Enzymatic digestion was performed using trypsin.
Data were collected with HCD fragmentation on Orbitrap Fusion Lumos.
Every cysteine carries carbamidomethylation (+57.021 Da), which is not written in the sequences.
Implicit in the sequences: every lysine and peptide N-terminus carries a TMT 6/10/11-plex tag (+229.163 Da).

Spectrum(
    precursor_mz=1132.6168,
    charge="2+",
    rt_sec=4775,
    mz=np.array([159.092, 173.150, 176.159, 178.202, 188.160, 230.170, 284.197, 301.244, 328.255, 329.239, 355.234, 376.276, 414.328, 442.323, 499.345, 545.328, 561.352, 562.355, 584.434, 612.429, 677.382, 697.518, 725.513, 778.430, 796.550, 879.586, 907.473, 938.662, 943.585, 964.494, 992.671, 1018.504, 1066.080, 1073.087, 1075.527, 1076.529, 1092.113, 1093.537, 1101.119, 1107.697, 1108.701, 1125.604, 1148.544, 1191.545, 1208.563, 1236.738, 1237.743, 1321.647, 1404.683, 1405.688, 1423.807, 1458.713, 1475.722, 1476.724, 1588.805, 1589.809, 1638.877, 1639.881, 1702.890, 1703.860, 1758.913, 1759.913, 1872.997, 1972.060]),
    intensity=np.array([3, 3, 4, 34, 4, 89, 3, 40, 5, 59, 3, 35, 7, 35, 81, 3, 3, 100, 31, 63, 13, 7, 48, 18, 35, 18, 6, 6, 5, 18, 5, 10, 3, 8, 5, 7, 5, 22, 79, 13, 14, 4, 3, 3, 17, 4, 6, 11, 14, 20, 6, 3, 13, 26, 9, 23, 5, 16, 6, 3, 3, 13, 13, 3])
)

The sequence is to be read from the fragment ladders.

Precursor m/z 1132.6168, charge 2+, neutral mass 2263.219 Da.

y series, reading in from the C-terminus, initial value water plus a proton (19.018):
y1 376.276: +357.258 = K(+229.16)
y2 562.355: +186.079 = W
y3 677.382: +115.027 = D
y4 778.430: +101.048 = T
y5 907.473: +129.043 = E
y6 964.494: +57.021 = G
y7 1093.537: +129.043 = E
y8 1208.563: +115.026 = D
y9 1321.647: +113.084 = L/I
Mass difference, last y ion to MH+: 942.58 = unidentified residues

b ladder (N-terminus first), start = proton (1.007):
b1 329.239: +328.232 = V with the terminal +229.16
b2 442.323: +113.084 = L/I
b3 499.345: +57.022 = G
b4 612.429: +113.084 = L/I
b5 725.513: +113.084 = L/I
b6 796.550: +71.037 = A
b7 943.585: +147.035 = M(+15.99)
b ion 1702.890: +759.305 = unidentified residues
What is left from the last b ion to MH+ less water: 543.33 = perhaps K(+229.16) + W (order unknown)

Record: peptide VLGILAM(ox)IDEGETDWK, matched; mass 2263.218 Da, calculated. The masses do not tell L from I, so that choice is not read from the ladders.

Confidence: 99%
Identified fragments: 376.276 y1 | 562.355 y2 | 677.382 y3 | 778.430 y4 | 907.473 y5 | 964.494 y6 | 1093.537 y7 | 1208.563 y8 | 1321.647 y9 | 329.239 b1 | 442.323 b2 | 499.345 b3 | 612.429 b4 | 725.513 b5 | 796.550 b6 | 943.585 b7 | 1702.890 b14 | 545.328 y2-NH3 | 1075.527 y7-H2O | 1191.545 y8-NH3 | 1404.683 y10-CH4SO | 1475.722 y11-CH4SO | 1588.805 y12-CH4SO | 1758.913 y14-CH4SO | 879.586 b7-CH4SO | 992.671 b8-CH4SO | 1107.697 b9-CH4SO | 1236.738 b10-CH4SO | 1638.877 b14-CH4SO | 301.244 a1 | 414.328 a2 | 584.434 a4 | 697.518 a5 | 284.197 internal-LGI | 355.234 internal-GILA | 159.092 immonium W | 230.170 whole tag | 1076.529 y7-H2O iso1 | 1108.701 b9-CH4SO iso1 | 1405.688 y10-CH4SO iso1